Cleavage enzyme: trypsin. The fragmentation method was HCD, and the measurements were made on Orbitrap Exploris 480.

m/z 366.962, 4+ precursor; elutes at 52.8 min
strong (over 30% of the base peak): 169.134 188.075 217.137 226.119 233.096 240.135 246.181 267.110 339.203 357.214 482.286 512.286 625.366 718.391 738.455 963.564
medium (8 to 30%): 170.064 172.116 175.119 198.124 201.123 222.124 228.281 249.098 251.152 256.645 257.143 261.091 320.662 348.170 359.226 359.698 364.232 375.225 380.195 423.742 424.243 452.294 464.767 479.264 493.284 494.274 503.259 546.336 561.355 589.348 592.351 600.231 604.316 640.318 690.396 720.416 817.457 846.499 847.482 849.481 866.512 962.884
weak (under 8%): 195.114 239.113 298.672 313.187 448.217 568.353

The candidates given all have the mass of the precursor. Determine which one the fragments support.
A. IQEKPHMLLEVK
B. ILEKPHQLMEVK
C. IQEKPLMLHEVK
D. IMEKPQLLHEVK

Option D: IMEKPQLLHEVK.

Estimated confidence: 99%
Peaks accounted for: y2 246.181; y3 375.225; y4 512.286; y4²⁺ 256.645; y5 625.366; y5²⁺ 313.187; y6 738.455; y7 866.512; y8 963.564; y8²⁺ 482.286; y9²⁺ 546.336; y3-H2O 357.214; y4-H2O 494.274; y7-NH3 849.481; a2 217.137; int(PQL) 339.203; int(LHE) 380.195; int(LHEV) 479.264; int(PQLLH) 589.348; int(PQLLHE) 718.391